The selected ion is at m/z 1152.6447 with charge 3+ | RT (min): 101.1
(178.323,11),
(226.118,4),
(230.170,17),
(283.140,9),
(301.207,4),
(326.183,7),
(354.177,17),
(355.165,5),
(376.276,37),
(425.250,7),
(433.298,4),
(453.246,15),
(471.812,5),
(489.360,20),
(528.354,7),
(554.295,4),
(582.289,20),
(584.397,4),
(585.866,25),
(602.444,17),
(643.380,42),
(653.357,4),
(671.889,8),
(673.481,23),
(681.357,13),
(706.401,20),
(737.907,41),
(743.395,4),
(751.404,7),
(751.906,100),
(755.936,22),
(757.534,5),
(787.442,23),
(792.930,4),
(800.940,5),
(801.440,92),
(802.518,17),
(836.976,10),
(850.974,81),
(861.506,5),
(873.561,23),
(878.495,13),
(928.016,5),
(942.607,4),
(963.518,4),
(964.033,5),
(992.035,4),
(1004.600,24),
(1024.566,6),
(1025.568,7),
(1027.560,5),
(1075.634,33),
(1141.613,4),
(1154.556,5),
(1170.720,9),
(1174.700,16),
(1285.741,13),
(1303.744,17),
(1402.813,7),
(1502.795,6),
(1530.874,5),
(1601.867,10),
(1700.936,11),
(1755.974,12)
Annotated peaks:
- y_1+ +K[TMT6plex], 376.276
- y_2+ +I, 489.360
- y_3+ +L, 602.444
- y_4+ +A, 673.481
- y_5+ +E, 802.518
- y_6+ +A, 873.561
- y_7+ +M, 1004.600
- y_8+ +A, 1075.634
- y_9+ +V, 1174.700
- y_10+ +E, 1303.744
- y_11+ +V, 1402.813
- y_13+ +GA, 1530.874
- y_16+ +PGA, 1755.974
- y_16++, 878.495
- b_1+ +[TMT6plex]-A, 301.207
- b_3+ +VK[TMT6plex], 757.534
- b_5+ +NA, 942.607
- b_5++, 471.812
- b_6++ +I, 528.354
- b_7+ +D, 1170.720
- b_7++, 585.866
- b_8+ +D, 1285.741
- b_8++, 643.380
- b_9++ +G, 671.889
- b_10+ +C[Carbamidomethyl], 1502.795
- b_10++, 751.906
- b_11+ +V, 1601.867
- b_11++, 801.440
- b_12+ +V, 1700.936
- b_12++, 850.974
- b_14++ +PG, 928.016
- b_15++ +A, 963.518
- b_16++ +G, 992.035
- b_17++ +A, 1027.560
- b_19++ +VE, 1141.613
- b_10-NH3++, 743.395
- b_11-NH3++, 792.930
- int PGA, 226.118
- int PGAG, 283.140
- int PGAGA, 354.177
- int PGAGAV, 453.246
- cleaved tag, 230.170
ID: [TMT6plex]-AVK[TMT6plex]NAIDDGC[Carbamidomethyl]VVPGAGAVEVAMAEALIK[TMT6plex] [near certain]
Mods: a TMT 6/10/11-plex tag on the N-terminus, a TMT 6/10/11-plex tag on K3, carbamidomethylation on C10 and a TMT 6/10/11-plex tag on K28 | Monoisotopic mass: 3454.9136 Da | Explained intensity: 77% | Backbone bonds with an ion: 24 of 27 | Observed mass: 3454.912 Da | Order not shown by the fragments: V2-K3, N4-A5, P13-G14

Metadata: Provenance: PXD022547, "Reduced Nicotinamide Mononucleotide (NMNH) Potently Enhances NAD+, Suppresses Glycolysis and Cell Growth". The origin of the sample is Homo sapiens. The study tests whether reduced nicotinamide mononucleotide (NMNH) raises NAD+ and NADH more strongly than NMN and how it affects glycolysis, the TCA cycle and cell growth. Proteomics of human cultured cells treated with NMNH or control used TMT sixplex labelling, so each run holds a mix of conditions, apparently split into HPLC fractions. Experimental condition: material: cultured cells. For digestion, trypsin was used. MS2 spectra: HCD, acquired on Orbitrap Fusion Lumos.